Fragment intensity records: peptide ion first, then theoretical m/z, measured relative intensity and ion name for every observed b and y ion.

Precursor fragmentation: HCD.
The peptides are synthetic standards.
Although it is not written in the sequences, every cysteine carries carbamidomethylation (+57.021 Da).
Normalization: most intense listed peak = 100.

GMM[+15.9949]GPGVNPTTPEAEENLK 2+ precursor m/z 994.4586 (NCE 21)
147.113 (4) [y1] 503.282 (10) [y4] 646.269 (47) [b7] 760.312 (45) [b8] 798.399 (54) [y15++]
826.910 (33) [y16++] 832.405 (7) [y7] 900.428 (14) [y17++] 929.457 (80) [y8] 958.412 (11) [b10]
1030.505 (12) [y9] 1059.460 (34) [b11] 1228.606 (100) [y11] 1342.649 (82) [y12] 1595.791 (12) [y15]
1652.813 (8) [y16]

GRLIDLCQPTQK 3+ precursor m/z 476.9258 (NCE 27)
147.113 (47) [y1] 275.171 (12) [y2] 376.219 (12) [y3] 381.184 (12) [y6++] 440.298 (19) [b4]
473.272 (100) [y4] 555.325 (85) [b5] 601.330 (17) [y5] 668.409 (78) [b6] 761.361 (23) [y6]
828.440 (17) [b7] 956.498 (14) [b8]

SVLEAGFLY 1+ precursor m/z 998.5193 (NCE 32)
182.081 (6) [y1] 187.108 (93) [b2] 295.165 (59) [y2] 300.192 (100) [b3] 429.234 (74) [b4]
442.234 (7) [y3] 500.271 (37) [b5] 557.293 (86) [b6] 570.292 (8) [y5] 704.361 (51) [b7]
817.445 (7) [b8]

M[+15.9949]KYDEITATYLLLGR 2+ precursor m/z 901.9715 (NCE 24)
175.119 (4) [y1] 232.140 (26) [y2] 276.138 (71) [b2] 345.224 (21) [y3] 439.201 (43) [b3]
458.309 (18) [y4] 554.228 (30) [b4] 571.393 (13) [y5] 683.271 (28) [b5] 729.863 (3) [b12++]
734.456 (18) [y6] 796.355 (55) [b6] 828.454 (12) [y14++] 835.504 (31) [y7] 897.402 (18) [b7]
906.541 (38) [y8] 968.439 (15) [b8] 1007.588 (100) [y9] 1069.487 (11) [b9] 1120.672 (50) [y10]
1232.550 (5) [b10] 1249.715 (34) [y11] 1345.634 (11) [b11] 1364.742 (57) [y12] 1458.719 (9) [b12]
1527.805 (82) [y13] 1571.803 (14) [b13] 1628.824 (3) [b14]

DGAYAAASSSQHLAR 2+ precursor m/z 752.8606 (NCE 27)
173.056 (8) [b2] 175.119 (8) [y1] 244.093 (49) [b3] 246.156 (14) [y2] 359.240 (11) [y3]
407.156 (27) [b4] 443.230 (1) [y8++] 478.193 (36) [b5] 478.749 (5) [y9++] 496.299 (14) [y4]
514.268 (16) [y10++] 549.230 (28) [b6] 549.786 (30) [y11++] 620.267 (20) [b7] 624.358 (8) [y5]
631.318 (47) [y12++] 666.836 (9) [y13++] 695.347 (14) [y14++] 707.299 (8) [b8] 711.390 (18) [y6]
794.332 (2) [b9] 798.422 (36) [y7] 885.454 (89) [y8] 956.491 (100) [y9] 1027.528 (92) [y10]
1098.565 (57) [y11] 1146.481 (5) [b12] 1259.565 (6) [b13] 1261.628 (8) [y12] 1330.602 (5) [b14]

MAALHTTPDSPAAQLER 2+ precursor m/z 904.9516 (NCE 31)
175.119 (9) [y1] 203.085 (6) [b2] 274.122 (38) [b3] 387.206 (8) [b4] 524.265 (32) [b5]
616.341 (2) [y5] 625.313 (25) [b6] 711.852 (31) [y13++] 726.360 (16) [b7] 768.394 (3) [y14++]
784.431 (11) [y7] 803.913 (2) [y15++] 871.463 (53) [y8] 938.440 (6) [b9] 986.490 (8) [y9]
1083.543 (100) [y10] 1184.591 (45) [y11] 1285.638 (65) [y12] 1422.697 (20) [y13]

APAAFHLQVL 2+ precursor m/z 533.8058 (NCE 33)
132.102 (48) [y1] 169.097 (100) [b2] 231.170 (48) [y2] 240.134 (42) [b3] 298.153 (3) [b6++]
311.171 (12) [b4] 354.695 (6) [b7++] 359.229 (6) [y3] 418.724 (84) [b8++] 458.240 (5) [b5]
468.259 (8) [b9++] 472.313 (5) [y4] 498.287 (54) [y9++] 595.299 (32) [b6] 609.372 (27) [y5]
708.383 (45) [b7] 756.440 (13) [y6] 827.477 (28) [y7] 836.441 (79) [b8] 898.515 (75) [y8]
935.510 (20) [b9] 995.567 (17) [y9]